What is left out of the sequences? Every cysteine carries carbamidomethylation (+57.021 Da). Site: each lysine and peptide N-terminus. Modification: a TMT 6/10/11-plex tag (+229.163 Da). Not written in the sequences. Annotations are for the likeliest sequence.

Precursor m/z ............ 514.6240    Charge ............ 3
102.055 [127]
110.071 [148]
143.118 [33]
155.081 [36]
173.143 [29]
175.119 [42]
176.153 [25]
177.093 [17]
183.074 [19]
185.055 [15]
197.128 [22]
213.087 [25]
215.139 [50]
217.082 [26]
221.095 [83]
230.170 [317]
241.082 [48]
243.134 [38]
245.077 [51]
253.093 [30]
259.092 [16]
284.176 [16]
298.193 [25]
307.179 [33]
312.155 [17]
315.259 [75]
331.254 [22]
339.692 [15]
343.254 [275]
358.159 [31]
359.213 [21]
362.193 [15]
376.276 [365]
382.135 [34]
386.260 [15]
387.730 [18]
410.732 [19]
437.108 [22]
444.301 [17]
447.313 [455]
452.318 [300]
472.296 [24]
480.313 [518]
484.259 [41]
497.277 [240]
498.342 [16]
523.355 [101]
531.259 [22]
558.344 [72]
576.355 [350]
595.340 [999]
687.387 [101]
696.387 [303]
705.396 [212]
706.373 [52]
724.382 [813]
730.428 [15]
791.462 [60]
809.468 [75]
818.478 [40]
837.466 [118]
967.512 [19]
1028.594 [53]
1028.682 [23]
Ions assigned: imm(E) at 102.055, imm(H) at 110.071, internal EL-CO at 215.139, internal DE-CO at 217.082, intact tag at 230.170, internal EE-H2O at 241.082, internal EL at 243.134, internal DE at 245.077, internal HD at 253.093, internal EE at 259.092, a1 at 315.259, b1 at 343.254, internal DEL at 358.159, y1 at 376.276, internal HDE at 382.135, y2 at 447.313, a2 at 452.318, b2 at 480.313, y3-H2O at 558.344, y3 at 576.355, b3 at 595.340, y4-H2O at 687.387, a4 at 696.387, y4 at 705.396, b4-H2O at 706.373, b4 at 724.382, a5 at 809.468, y5 at 818.478, b5 at 837.466
Best hit: LHDELEEAK (99%)
Mods: only the fixed ones
Chemical formula: C62[13C]8H114N14[15N]2O22
Calculated mass: 1540.8503 Da
Share of listed intensity explained: 83%
Bonds covered: 8 of 8
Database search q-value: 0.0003
Protein: Eukaryotic translation initiation factor 4 gamma 3 (EIF4G3, O43432)
Precursor neutral mass: 1540.850 Da
Stretches of unproven order: none

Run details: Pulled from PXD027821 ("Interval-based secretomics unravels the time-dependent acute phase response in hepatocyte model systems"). The material is from Homo sapiens. Sample conditions: material: secretome (cell culture supernatant). Digestion enzyme: trypsin. The measurements were made on Q Exactive.